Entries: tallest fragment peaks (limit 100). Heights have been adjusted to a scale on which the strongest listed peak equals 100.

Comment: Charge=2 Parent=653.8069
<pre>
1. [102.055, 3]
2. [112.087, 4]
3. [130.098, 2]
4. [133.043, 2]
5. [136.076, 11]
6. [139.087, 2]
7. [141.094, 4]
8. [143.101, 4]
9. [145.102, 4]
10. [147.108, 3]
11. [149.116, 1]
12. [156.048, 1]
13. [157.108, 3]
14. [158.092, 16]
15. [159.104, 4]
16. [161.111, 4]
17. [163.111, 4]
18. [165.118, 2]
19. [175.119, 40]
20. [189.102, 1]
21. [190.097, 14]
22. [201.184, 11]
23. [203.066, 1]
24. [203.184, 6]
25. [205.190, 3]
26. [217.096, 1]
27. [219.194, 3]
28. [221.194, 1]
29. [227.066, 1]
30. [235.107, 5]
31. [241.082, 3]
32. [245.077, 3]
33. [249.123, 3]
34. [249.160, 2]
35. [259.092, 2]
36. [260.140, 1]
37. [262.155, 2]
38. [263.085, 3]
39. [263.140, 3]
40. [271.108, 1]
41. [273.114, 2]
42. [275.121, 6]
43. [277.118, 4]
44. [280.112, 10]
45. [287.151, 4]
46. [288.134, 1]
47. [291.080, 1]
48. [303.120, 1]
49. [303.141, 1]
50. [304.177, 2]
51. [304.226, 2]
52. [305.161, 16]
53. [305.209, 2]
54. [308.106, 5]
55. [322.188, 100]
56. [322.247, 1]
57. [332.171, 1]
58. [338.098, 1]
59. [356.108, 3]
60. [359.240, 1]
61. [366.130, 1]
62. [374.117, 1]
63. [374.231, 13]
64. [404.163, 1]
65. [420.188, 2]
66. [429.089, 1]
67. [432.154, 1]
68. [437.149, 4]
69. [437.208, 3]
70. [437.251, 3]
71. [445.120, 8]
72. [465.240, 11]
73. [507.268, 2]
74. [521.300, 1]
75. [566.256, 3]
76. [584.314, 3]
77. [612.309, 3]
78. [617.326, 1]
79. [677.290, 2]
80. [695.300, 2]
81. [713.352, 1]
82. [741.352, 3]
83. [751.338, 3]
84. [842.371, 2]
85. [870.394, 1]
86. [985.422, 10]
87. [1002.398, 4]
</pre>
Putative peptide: [iTRAQ8plex]-C[Carbamidomethyl]FEEDFR, probability 99%
Modifications: an iTRAQ 8-plex tag on the N-terminus and carbamidomethylation on C1
Precursor error: +2.0 ppm
Share of listed intensity explained: 59%
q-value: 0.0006
Precursor neutral mass: 1305.599 Da
Residues the ladder does not order: none
Marked peaks:
ion	m/z
imm(E)	102.055
imm(R-NH3)	112.087
imm(C(cam))	133.043
y1-H2O	157.108
y1-NH3	158.092
y1	175.119
int ED-H2O	227.066
int EE-H2O	241.082
int ED	245.077
int FE-CO	249.123
int EE	259.092
y4-NH3²⁺	275.121
int FE	277.118
y2-H2O	304.177
y2-NH3	305.161
cleaved tag	305.209
y2	322.188
int EED-H2O	356.108
int EED	374.117
y3-NH3	420.188
y3	437.208
a1	437.251
b1	465.240
y4	566.256
a2	584.314
b2	612.309
y5-H2O	677.290
y5	695.300
a3	713.352
b3	741.352
y6	842.371
b4	870.394
b5	985.422

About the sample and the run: Sample origin: Rattus rattus. Protein cleavage by trypsin. MS/MS on LTQ Orbitrap Velos, fragmentation by HCD.